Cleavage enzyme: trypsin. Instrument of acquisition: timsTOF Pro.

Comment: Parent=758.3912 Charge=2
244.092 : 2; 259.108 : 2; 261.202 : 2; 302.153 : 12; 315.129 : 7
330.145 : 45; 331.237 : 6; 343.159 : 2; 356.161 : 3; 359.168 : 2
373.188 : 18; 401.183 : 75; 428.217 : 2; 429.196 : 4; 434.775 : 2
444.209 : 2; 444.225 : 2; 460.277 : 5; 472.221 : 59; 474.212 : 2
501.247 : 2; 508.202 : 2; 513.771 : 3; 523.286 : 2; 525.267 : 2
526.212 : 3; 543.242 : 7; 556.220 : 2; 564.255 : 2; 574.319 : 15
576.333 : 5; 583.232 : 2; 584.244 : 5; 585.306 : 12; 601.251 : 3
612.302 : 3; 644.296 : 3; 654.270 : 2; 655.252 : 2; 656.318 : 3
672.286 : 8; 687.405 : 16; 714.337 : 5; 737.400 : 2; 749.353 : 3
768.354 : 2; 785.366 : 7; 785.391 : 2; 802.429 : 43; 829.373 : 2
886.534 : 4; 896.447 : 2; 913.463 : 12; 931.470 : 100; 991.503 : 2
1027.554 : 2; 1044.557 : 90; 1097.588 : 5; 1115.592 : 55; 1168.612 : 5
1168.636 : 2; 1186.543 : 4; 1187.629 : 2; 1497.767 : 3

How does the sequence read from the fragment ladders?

The 2+ precursor at m/z 758.3912 corresponds to a neutral mass of 1514.768 Da.

y ions: C-terminus first, starting mass water plus a proton (19.018):
y 331.237: +312.219 = a gap consistent with R + R
y 460.277: +129.040 = E
y 574.319: +114.042 = N
y 687.405: +113.086 = L/I
y 802.429: +115.024 = D
y 931.470: +129.041 = E
y 1044.557: +113.087 = L/I
y 1115.592: +71.035 = A
Beyond the last y ion, up to the whole peptide (MH+): 400.18 = an unresolved gap

b ladder (N-terminus first), start = proton (1.007):
b2 259.108: +258.101 = a gap consistent with E + E
b3 330.145: +71.037 = A
b4 401.183: +71.038 = A
b5 472.221: +71.038 = A
b6 585.306: +113.085 = L/I
b7 714.337: +129.031 = E
b8 829.373: +115.036 = D

So far the sequence reads {258.101}AAALEDLNE{312.219}, with masses in place of the unread parts. Read L as L or I.

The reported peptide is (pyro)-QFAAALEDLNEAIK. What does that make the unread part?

(pyro)-QF weighs 258.100, for the gap of 258.101.
AIK weighs 312.216, for the gap of 312.219.
Its calculated mass is 1514.762 Da, and the precursor gives 1514.768.

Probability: 99%
Assignments: 244.092: int NE; 259.108: b(2); 302.153: a(3); 315.129: int NEA; 330.145: b(3); 331.237: y(3); 343.159: int DLN; 373.188: a(4); 401.183: b(4); 428.217: int LNEA; 429.196: int ALED; 444.225: a(5); 460.277: y(4); 472.221: b(5); 513.771: y(9)-H2O(2+); 574.319: y(5); 585.306: b(6); 687.405: y(6); 714.337: b(7); 802.429: y(7); 829.373: b(8); 913.463: y(8)-H2O; 931.470: y(8); 1044.557: y(9); 1097.588: y(10)-H2O; 1115.592: y(10); 1168.612: y(11)-H2O